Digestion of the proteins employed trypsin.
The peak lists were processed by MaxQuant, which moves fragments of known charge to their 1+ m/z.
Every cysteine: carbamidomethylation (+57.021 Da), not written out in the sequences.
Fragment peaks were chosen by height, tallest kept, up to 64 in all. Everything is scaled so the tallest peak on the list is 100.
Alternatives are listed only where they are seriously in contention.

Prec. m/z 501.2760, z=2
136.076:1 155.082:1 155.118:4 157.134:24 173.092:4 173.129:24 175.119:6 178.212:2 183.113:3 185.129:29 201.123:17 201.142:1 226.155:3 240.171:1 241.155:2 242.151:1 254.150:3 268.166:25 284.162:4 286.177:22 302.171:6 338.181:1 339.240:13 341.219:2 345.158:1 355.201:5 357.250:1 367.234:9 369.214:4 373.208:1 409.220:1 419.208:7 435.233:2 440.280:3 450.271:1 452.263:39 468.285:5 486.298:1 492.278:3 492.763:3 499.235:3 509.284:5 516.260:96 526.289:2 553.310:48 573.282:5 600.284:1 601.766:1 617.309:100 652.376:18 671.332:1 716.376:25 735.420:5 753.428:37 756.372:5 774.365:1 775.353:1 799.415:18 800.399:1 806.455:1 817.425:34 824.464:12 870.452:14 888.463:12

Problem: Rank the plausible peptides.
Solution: LATVTPPM[Oxidation]R (confidence 0.99)

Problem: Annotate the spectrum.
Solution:
- 155.082: int(AT-H2O)
- 157.134: a_2
- 173.092: int(AT)
- 173.129: int(TV-CO)
- 175.119: y_1
- 183.113: int(TV-H2O)
- 185.129: b_2
- 201.123: int(TV)
- 268.166: b_3-H2O
- 284.162: int(TVT-H2O)
- 286.177: b_3
- 302.171: int(TVT)
- 367.234: b_4-H2O
- 373.208: int(ATVT)
- 409.220: y_7^2+
- 419.208: y_3
- 452.263: y_4-CH4SO
- 468.285: b_5-H2O
- 486.298: b_5
- 492.763: p-NH3^2+
- 499.235: y_4-NH3
- 516.260: y_4
- 553.310: y_5-CH4SO
- 600.284: y_5-NH3
- 617.309: y_5
- 652.376: y_6-CH4SO
- 716.376: y_6
- 753.428: y_7-CH4SO
- 799.415: y_7-H2O
- 800.399: y_7-NH3
- 817.425: y_7
- 824.464: y_8-CH4SO
- 870.452: y_8-H2O
- 888.463: y_8

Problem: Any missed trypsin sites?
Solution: Zero missed sites.

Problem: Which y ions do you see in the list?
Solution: y1, y3, y4, y5, y6, y7 and y8.

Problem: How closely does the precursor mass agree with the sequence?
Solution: m/z (calc) = 501.2761; error = -0.1 ppm.

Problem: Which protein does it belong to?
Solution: Protein piccolo isoform X1 (LOC118276143, A0A9R0ECE3, Spodoptera frugiperda), residues 362 to 370; number of other genes with the same peptide: 2.